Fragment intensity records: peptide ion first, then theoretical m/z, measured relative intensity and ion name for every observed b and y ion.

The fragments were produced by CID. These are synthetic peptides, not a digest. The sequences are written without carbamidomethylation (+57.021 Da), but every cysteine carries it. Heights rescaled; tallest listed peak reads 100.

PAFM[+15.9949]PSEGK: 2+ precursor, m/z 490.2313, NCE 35
169.097;31.0 b2
204.134;37.0 y2
316.166;22.0 b3
332.652;2.0 y6++
333.177;4.0 y3
406.186;17.0 y7++
420.209;4.0 y4
441.705;23.0 y8++
463.201;68.0 b4
517.262;96.0 y5
560.254;3.0 b5
647.286;5.0 b6
664.297;32.0 y6
776.328;44.0 b7
811.365;100.0 y7
833.350;5.0 b8
882.403;35.0 y8

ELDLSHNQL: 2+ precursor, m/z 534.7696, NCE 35
405.193;9.1 b7++
413.706;9.1 y7++
469.222;100.0 b8++
470.248;36.4 y8++
511.262;18.2 y4
598.294;27.3 y5
711.378;9.1 y6
826.405;18.2 y7

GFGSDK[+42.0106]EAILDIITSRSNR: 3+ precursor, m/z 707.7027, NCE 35
262.119;2.0 b3
464.178;2.0 b5
474.227;8.0 b9++
531.289;3.0 y9++
587.831;5.0 y10++
588.283;5.0 b11++
634.283;49.0 b6
644.373;8.0 y11++
679.891;13.0 y12++
701.367;2.0 b13++
744.412;28.0 y13++
763.326;1.0 b7
829.465;28.0 y14++
886.979;26.0 y15++
930.495;27.0 y16++
946.543;1.0 y8
947.447;4.0 b9
959.005;100.0 y17++

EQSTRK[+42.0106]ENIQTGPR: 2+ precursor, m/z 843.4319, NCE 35
272.172;2.0 y2
329.193;7.0 y3
345.140;1.0 b3
393.217;1.0 y7++
430.241;10.0 y4
457.738;1.0 y8++
508.244;1.0 b8++
558.299;13.0 y5
564.786;1.0 b9++
602.289;6.0 b5
620.841;2.0 y10++
671.383;15.0 y6
679.339;3.0 b11++
714.881;9.0 y12++
756.376;2.0 b13++
772.395;4.0 b6
778.911;100.0 y13++
785.426;28.0 y7
901.437;18.0 b7
914.469;11.0 y8
1015.480;5.0 b8
1084.575;24.0 y9
1128.564;9.0 b9
1256.623;11.0 b10
1357.671;5.0 b11
1414.692;6.0 b12
1511.745;2.0 b13

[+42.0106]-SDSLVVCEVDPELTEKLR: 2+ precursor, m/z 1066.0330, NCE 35
332.109;2.0 b3
416.298;2.0 y3
445.193;15.0 b4
544.261;22.0 b5
545.341;7.0 y4
643.330;11.0 b6
646.388;4.0 y5
744.872;3.0 y12++
759.472;6.0 y6
794.406;6.0 y13++
803.360;2.0 b7
843.940;4.0 y14++
888.515;1.0 y7
900.482;1.0 y15++
932.403;2.0 b8
943.998;9.0 y16++
985.568;100.0 y8
1001.512;1.0 y17++
1031.471;2.0 b9
1100.595;16.0 y9
1199.663;10.0 y10
1328.706;8.0 y11
1488.736;16.0 y12
1587.805;12.0 y13
1686.873;3.0 y14

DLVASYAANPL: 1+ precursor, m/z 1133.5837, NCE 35
485.272;2.0 y5
486.256;2.0 b5
648.335;4.0 y6
649.319;4.0 b6
720.356;21.0 b7
735.367;4.0 y7
791.393;30.0 b8
806.404;6.0 y8
905.473;100.0 y9
1002.489;6.0 b10
1018.557;1.0 y10

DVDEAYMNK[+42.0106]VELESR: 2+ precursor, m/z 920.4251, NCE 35
262.151;8.0 y2
330.130;3.0 b3
391.194;34.0 y3
459.172;5.0 b4
504.278;45.0 y4
530.209;19.0 b5
574.292;1.0 y9++
604.269;2.0 b10++
633.320;100.0 y5
655.824;4.0 y10++
668.790;1.0 b11++
691.343;4.0 y11++
693.273;31.0 b6
725.332;3.0 b12++
732.389;61.0 y6
755.864;11.0 y12++
789.853;2.0 b13++
813.377;19.0 y13++
824.313;35.0 b7
833.369;2.0 b14++
862.912;29.0 y14++
902.494;53.0 y7
938.356;5.0 b8
1016.537;85.0 y8
1108.462;35.0 b9
1147.578;79.0 y9
1207.530;68.0 b10
1310.641;71.0 y10
1336.573;39.0 b11
1381.678;22.0 y11
1449.657;42.0 b12
1510.721;1.0 y12
1578.699;38.0 b13
1665.731;7.0 b14

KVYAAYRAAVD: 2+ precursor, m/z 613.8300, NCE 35
228.171;5.0 b2
233.113;3.0 y2
391.234;5.0 b3
426.740;2.0 b7++
462.271;13.0 b4
497.777;28.0 b9++
500.248;2.0 y9++
531.289;9.0 y5
533.308;38.0 b5
547.311;67.0 b10++
549.783;1.0 y10++
694.352;23.0 y6
696.372;5.0 b6
765.389;28.0 y7
836.426;35.0 y8
852.473;5.0 b7
923.510;3.0 b8
994.547;10.0 b9
999.489;100.0 y9
1098.558;44.0 y10

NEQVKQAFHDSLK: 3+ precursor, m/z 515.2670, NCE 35
147.113;2.7 y1
244.093;17.3 b2
260.197;1.3 y2
300.161;14.7 y5++
347.229;22.7 y3
364.190;5.3 b6++
372.151;18.7 b3
373.695;16.0 y6++
399.709;12.0 b7++
409.214;21.3 y7++
462.256;25.3 y4
471.220;53.3 b4
473.243;20.0 y8++
537.291;30.7 y9++
541.773;6.7 b9++
586.825;57.3 y10++
599.315;62.6 y5
642.802;100.0 b11++
650.854;89.4 y11++
699.344;29.3 b12++
715.375;26.7 y12++
727.373;8.0 b6
746.383;20.0 y6
798.410;10.7 b7
817.420;12.0 y7
945.479;9.3 y8

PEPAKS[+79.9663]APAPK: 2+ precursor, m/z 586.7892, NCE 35
227.103;7.0 b2
244.166;3.0 y2
395.193;1.0 b4
412.255;3.0 y4
425.215;16.0 y8++
465.210;3.0 b9++
473.742;37.0 y9++
483.293;4.0 y5
523.287;3.0 b5
538.263;100.0 y10++
650.291;2.0 y6
849.423;4.0 y8
929.413;3.0 b9
946.476;10.0 y9

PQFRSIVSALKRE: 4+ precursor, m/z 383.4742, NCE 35
226.119;6.0 b2
265.148;3.0 b4++
273.174;5.0 y4++
304.162;6.0 y2
308.664;5.0 b5++
334.870;1.0 y9+++
352.208;9.0 y6++
365.206;5.0 b6++
373.187;1.0 b3
401.743;7.0 y7++
414.740;8.0 b7++
432.257;23.0 y3
435.926;90.0 y11+++
458.285;8.0 y8++
461.945;6.0 b12+++
478.612;100.0 y12+++
493.775;3.0 b9++
501.801;5.0 y9++
545.341;8.0 y4
616.320;4.0 b5
653.385;1.0 y11++
703.410;7.0 y6
729.404;1.0 b6